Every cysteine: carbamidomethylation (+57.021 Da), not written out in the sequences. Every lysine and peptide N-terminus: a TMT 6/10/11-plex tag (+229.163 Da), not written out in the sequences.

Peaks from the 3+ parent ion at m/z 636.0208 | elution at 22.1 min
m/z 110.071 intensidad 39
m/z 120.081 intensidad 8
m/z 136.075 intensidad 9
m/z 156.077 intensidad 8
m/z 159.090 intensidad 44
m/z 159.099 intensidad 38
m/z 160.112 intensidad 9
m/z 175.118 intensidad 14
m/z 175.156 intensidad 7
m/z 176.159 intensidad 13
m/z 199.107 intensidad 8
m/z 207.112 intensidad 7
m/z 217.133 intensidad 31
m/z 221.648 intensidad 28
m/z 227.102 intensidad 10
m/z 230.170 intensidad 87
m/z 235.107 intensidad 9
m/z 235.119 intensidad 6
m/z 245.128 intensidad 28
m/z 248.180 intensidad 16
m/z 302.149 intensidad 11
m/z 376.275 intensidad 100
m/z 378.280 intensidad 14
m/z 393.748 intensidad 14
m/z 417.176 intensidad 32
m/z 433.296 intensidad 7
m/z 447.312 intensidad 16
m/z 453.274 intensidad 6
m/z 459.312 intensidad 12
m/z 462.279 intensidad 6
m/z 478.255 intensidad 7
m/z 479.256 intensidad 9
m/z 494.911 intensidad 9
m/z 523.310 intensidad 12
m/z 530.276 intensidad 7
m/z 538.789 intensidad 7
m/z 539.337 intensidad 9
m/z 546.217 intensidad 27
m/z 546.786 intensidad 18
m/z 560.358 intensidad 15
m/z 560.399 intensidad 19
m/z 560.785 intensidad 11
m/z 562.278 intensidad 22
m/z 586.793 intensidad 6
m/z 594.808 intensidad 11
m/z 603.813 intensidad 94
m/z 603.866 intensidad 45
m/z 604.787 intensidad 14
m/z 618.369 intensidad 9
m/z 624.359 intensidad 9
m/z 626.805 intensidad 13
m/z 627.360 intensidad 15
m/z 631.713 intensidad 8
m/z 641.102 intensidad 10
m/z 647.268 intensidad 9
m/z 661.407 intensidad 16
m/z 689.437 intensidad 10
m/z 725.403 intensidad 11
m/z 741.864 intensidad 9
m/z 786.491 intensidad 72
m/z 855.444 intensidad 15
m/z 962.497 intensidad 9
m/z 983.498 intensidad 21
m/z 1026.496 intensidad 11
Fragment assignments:
110.071	immonium H
136.075	immonium Y
230.170	intact tag
376.275	y1+
393.748	y5++
447.312	y2+
453.274	y6-H2O++
462.279	y6++
560.399	y3+
560.785	b7++
689.437	y4+
786.491	y5+
855.444	b5+
983.498	b6+
Proposed sequence: AYVYEQHPELAK
Conf.: 99%
Mods: only the fixed ones | Monoisotopic mass: 1905.0402 Da | Precursor mass error: +0.2 ppm | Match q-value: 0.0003 | Order not shown by the fragments: A1-E5

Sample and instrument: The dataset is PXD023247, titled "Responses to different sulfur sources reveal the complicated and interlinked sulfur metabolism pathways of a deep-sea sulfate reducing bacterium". Source species: Oceanidesulfovibrio marinus. Sample details: run type: fraction series; strain: CS1; material: cells. Peptides were generated by digestion with trypsin. Note that the data were acquired on Q Exactive Plus with HCD fragmentation.